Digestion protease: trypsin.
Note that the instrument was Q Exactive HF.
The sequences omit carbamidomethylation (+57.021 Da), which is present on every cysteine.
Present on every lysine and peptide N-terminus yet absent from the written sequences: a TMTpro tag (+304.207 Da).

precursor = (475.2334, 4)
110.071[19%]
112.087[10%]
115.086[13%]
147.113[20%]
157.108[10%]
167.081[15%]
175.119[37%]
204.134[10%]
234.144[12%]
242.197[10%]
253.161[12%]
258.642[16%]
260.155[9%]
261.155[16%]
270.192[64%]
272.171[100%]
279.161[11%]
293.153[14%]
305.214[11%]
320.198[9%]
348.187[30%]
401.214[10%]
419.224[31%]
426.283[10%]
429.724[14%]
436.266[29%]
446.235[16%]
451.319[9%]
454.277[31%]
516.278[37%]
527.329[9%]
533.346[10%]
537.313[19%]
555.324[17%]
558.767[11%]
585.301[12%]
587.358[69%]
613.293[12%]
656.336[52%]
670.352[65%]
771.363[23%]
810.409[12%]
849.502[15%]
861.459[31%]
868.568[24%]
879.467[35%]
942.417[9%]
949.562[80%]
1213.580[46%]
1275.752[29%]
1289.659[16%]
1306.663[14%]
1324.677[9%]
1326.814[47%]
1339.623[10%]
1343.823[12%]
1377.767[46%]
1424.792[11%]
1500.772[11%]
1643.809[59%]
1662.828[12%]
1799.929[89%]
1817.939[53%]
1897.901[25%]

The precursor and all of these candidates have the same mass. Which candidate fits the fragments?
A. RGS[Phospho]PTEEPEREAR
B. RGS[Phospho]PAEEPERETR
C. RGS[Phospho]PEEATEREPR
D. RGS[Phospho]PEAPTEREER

Answer: C
b and y ions matched in the spectrum: 3 for A, 3 for B, 7 for C and 3 for D.

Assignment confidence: almost certain
Explained peaks:
y1 175.119
y2 272.171
y3 401.214
y4^2+ 279.161
y7^2+ 429.724
y9^2+ 558.767
y10 1213.580
y1-H2O 157.108
y12-H3PO4 1339.623
b3-H3PO4 587.358
parent 1897.901
R-NH3 immonium 112.087
cleaved tag 305.214